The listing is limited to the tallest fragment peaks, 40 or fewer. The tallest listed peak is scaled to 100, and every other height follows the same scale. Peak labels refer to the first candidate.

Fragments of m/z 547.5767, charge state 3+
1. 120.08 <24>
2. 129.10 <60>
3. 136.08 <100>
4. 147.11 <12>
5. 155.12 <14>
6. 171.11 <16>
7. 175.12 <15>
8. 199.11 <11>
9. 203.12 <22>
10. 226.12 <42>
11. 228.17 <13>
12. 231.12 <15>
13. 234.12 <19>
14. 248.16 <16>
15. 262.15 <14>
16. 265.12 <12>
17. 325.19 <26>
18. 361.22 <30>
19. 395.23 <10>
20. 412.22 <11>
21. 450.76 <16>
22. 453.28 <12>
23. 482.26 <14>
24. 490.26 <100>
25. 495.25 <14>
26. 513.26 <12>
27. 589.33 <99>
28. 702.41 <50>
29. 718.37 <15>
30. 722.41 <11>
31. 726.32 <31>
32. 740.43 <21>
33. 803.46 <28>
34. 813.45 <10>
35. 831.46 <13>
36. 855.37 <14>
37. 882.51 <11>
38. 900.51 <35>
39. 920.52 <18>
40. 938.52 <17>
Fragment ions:
147.11  y1 +K
248.16  y2 +T
395.23  y3 +F
482.26  y4 +S
726.32  y6 +DE
855.37  y7 +E
231.12  b2 +VM
129.10  y1-18
203.12  a2
120.08  immonium F
136.08  immonium Y
Ranked matches:
- VMYTQYEDESFTK [99%]
Modified residues: none
Formula: C73H105N15O26S
Protein: Coagulation factor V (F5, P12259)
Residues: 394-406
Observed mass: 1639.708 Da
Order taken from the database: V1-M2, Y3-Y6, D8-E9
Looks chimeric with: KVPQVSTPTLVEVSR (3+, m/z 547.32): y1 175.12, b2 228.17, y2 262.15, y3 361.22, b4 453.28, y4 490.26, y5 589.33, y6 702.41, b7 740.43, y7 803.46, y8 900.51

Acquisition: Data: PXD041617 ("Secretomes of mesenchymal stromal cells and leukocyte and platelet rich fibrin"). The sample under study is from Homo sapiens. The sample: material: L-PRF conditioned medium; extract: conditioned medium, 3 kDa ultrafiltration. Enzyme used for proteolysis: trypsin. The mass spectrometer used was LTQ Orbitrap Elite, with HCD as the fragmentation method.